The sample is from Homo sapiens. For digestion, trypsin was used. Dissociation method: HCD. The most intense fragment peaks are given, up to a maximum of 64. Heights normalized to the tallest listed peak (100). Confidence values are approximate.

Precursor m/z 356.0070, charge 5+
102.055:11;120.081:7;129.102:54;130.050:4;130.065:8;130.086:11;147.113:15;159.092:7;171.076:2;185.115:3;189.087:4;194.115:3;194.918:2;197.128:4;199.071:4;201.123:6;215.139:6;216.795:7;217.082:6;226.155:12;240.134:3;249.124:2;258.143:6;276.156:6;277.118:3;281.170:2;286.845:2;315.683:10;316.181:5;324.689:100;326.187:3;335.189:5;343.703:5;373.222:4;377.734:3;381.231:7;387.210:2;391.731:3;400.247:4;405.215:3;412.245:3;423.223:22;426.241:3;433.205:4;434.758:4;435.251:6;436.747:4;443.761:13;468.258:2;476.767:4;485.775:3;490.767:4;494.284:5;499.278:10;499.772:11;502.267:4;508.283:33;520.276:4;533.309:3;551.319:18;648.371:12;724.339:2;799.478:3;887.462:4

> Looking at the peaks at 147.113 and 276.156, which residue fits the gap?
The residue mass of glutamate (E) is 129.043, which matches the gap of 129.043.

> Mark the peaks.
147.11  y1 +K
276.16  y2 +E
423.22  y3 +F
551.32  y4 +K
648.37  y5 +P
324.69  y5^2
216.80  y5^3
381.23  y6^2 +L
129.10  b2^2 +KK
343.70  b5^2 +KWD
799.48  b6 +L
400.25  b6^2
443.76  b7^2 +S
508.28  b8^2 +E
130.09  y1-NH3
258.14  y2-H2O
405.22  y3-H2O
533.31  y4-H2O
315.68  y5-H2O^2
436.75  y7-H2O^2
335.19  b5-NH3^2
391.73  b6-NH3^2
434.76  b7-H2O^2
435.25  b7-NH3^2
499.28  b8-H2O^2
499.77  b8-NH3^2
189.09  internal SE-CO
199.07  internal SE-H2O
201.12  internal LS
217.08  internal SE
226.16  internal PK
249.12  internal FE-CO
277.12  internal FE
373.22  internal PKF
502.27  internal PKFE
102.06  immonium E
120.08  immonium F
159.09  immonium W

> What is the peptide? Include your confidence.
1. KKKWDLSELPKFEK: 0.99

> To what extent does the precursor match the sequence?
Since the calculated m/z is 356.0069, the error works out to +0.3 ppm.

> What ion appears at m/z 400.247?
The ion b6^2 accounts for m/z 400.247: the first 6 residues (KKKWDL), charge 2+.

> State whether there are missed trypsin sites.
The chain stayed uncut after K1, K2, K3 and K11, which makes 4.

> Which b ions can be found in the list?
b2, b5, b6, b7 and b8.